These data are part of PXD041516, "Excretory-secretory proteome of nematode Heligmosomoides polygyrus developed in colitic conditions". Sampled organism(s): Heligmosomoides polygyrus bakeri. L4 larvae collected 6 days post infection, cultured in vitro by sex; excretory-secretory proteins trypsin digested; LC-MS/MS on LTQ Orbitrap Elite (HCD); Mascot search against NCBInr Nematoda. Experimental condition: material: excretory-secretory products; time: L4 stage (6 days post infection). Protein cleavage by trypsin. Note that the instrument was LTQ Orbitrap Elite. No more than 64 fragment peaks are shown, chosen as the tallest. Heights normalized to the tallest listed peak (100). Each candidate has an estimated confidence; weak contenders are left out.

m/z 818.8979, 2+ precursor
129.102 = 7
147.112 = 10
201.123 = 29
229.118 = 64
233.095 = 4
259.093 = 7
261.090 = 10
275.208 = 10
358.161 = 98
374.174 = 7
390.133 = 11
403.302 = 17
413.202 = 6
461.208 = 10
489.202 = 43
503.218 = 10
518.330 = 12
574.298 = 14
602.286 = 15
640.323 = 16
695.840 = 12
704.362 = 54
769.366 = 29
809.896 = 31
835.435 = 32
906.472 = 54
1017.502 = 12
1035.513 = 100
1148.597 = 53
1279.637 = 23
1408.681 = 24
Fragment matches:
  147.112 y1
  275.208 y2
  403.302 y3
  518.330 y4
  835.435 y7
  906.472 y8
  1035.513 y9
  1148.597 y10
  1279.637 y11
  640.323 y11(2+)
  1408.681 y12
  769.366 y13(2+)
  229.118 b2
  358.161 b3
  489.202 b4
  602.286 b5
  129.102 y1-H2O
  1017.502 y9-H2O
  695.840 y12-H2O(2+)
  201.123 a2
  461.208 a4
  809.896 prec-H2O(2+)
  233.095 internal-EM-CO
  259.093 internal-EE
  261.090 internal-EM
  374.174 internal-EMI
  390.133 internal-EEM
  503.218 internal-EEMI
Hits:
* VEEMIEAMADDKKK [confident, 99%]
Mods: none; Monoisotopic mass: 1635.7848 Da; Cleavages seen: 11 of 13; Source protein: F-BAR domain-containing protein (HPBE_LOCUS9834, A0A3P7ZEG5); Residues: 774-787; Order not fixed by the main ion series: M8-D10